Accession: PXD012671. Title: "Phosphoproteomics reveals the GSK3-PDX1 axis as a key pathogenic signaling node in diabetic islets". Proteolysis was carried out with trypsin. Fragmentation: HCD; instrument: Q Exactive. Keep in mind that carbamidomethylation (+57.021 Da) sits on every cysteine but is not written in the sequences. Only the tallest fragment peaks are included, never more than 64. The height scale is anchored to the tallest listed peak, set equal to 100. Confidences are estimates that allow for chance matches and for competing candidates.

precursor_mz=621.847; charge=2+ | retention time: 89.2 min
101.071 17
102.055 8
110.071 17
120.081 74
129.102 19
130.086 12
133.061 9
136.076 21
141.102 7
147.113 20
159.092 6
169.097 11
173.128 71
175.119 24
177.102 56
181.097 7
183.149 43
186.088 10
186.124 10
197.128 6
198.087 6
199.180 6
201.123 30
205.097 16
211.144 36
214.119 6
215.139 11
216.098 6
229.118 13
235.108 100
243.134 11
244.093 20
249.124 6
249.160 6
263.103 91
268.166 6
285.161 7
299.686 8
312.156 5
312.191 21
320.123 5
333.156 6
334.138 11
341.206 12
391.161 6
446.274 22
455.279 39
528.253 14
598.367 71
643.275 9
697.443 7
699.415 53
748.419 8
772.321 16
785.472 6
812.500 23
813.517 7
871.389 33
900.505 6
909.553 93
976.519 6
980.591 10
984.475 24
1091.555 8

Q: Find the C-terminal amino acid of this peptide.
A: Arginine, i.e. R.

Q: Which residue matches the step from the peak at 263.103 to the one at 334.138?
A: gap=71.035; residue=alanine (A); residue mass=71.037

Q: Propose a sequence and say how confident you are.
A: DFAPLTPNIVR [confident]

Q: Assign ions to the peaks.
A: imm. F 120.081, int(AP-CO) 141.102, int(AP) 169.097, y1 175.119, int(PL-CO) 183.149, int(LT-H2O) 197.128, int(PL) 211.144, int(LT) 215.139, a2 235.108, b2 263.103, y5++ 299.686, int(PLT) 312.191, b3 334.138, y6-H2O++ 341.206, y8-H2O++ 446.274, y8++ 455.279, y5 598.367, y6 699.415, y7 812.500, y8 909.553, y9 980.591

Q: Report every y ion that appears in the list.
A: y1, y5, y6, y7, y8 and y9.